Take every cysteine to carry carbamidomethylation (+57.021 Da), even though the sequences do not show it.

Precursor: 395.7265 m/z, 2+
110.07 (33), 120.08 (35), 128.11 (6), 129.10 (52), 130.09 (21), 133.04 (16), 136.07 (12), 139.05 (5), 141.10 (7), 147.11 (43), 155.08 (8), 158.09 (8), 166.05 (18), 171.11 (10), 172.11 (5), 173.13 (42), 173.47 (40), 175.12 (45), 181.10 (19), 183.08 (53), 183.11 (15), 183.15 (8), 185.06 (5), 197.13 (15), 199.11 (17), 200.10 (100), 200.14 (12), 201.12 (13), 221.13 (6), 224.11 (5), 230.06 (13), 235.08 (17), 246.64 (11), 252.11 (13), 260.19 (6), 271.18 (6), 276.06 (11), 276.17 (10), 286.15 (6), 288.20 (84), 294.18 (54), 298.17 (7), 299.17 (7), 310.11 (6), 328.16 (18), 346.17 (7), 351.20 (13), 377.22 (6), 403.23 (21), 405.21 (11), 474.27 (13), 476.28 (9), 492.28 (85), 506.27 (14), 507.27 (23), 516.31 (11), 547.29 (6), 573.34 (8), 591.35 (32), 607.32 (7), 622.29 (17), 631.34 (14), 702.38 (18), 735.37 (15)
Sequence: AQVPTFK
Reliability: likely, 80%
Measured neutral mass: 789.438 Da
Fragment matches: 120.08 -> imm F | 129.10 -> y1-H2O | 130.09 -> y1-NH3 | 147.11 -> y1 | 172.11 -> a2 | 183.08 -> b2-NH3 | 200.10 -> b2 | 246.64 -> y4^2 | 271.18 -> a3 | 276.17 -> y2-H2O | 294.18 -> y2 | 298.17 -> int VPT | 299.17 -> b3 | 328.16 -> int PTF-H2O | 346.17 -> int PTF | 351.20 -> y6-H2O^2 | 377.22 -> y3-H2O | 474.27 -> y4-H2O | 492.28 -> y4 | 573.34 -> y5-H2O | 591.35 -> y5 | 702.38 -> y6-NH3

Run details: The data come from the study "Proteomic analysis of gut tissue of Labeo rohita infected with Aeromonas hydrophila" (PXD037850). Sample from Labeo rohita. Sample conditions: material: intestine tissue; treatment: vehicle (PBS injection); time: 48 hours post infection. Proteins were subjected to digestion with trypsin. How were the spectra acquired? On Orbitrap Fusion, using HCD.